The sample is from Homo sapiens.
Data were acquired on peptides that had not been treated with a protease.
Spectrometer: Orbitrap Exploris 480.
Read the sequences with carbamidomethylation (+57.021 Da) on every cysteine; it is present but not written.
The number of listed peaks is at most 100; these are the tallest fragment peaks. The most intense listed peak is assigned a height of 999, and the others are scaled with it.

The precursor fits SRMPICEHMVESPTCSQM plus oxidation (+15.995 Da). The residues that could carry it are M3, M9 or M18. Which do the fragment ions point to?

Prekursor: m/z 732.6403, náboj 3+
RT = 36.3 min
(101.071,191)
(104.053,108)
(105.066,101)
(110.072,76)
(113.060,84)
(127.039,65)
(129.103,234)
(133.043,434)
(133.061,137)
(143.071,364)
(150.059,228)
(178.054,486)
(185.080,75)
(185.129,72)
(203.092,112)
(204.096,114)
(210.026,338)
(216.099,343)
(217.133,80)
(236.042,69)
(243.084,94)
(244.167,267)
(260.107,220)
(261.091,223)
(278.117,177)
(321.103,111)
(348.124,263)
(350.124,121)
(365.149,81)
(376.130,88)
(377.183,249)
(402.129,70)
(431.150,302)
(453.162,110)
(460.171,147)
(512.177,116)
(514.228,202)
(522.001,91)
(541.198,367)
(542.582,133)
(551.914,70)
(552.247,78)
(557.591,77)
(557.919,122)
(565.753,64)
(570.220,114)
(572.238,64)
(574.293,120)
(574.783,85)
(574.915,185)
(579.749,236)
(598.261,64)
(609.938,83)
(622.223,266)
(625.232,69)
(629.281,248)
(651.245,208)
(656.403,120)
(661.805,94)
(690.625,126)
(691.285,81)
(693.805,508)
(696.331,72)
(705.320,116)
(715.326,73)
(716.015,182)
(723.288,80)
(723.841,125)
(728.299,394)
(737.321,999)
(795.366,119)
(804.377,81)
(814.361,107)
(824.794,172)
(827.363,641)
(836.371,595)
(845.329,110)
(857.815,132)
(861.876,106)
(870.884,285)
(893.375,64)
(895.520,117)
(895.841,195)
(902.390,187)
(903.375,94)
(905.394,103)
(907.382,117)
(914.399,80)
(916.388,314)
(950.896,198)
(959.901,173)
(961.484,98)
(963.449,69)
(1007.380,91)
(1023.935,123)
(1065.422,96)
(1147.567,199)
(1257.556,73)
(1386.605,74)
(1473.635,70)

The evidence from b8^2 at 514.228 and y15^2 at 903.375 fits M3 and not M9. Supporting ion data: b11^2 at 693.805, b12^2 at 737.321 and b14^2 at 836.371. Fit: M3, not M18. The modified residue is M3: SRM[Oxidation]PICEHMVESPTCSQM.

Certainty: 95%
Peak identities:
- immonium Q, 101.071
- immonium M, 104.053
- immonium H, 110.072
- immonium C(cam), 133.043
- y1, 150.059
- y2-H2O, 260.107
- y2-NH3, 261.091
- y2, 278.117
- y3-NH3, 348.124
- y3, 365.149
- internal CSQ, 376.130
- b8^2, 514.228
- b9^2, 579.749
- b10^2, 629.281
- b11^2, 693.805
- y6, 723.288
- b12^2, 737.321
- b14-H2O^2, 827.363
- b14^2, 836.371
- y15^2, 903.375
- b15-H2O^2, 907.382
- b15^2, 916.388
- b16-H2O^2, 950.896
- b16^2, 959.901
- b8-CH4SO, 963.449
- b17^2, 1023.935
- b10, 1257.556
- b11, 1386.605
- b12, 1473.635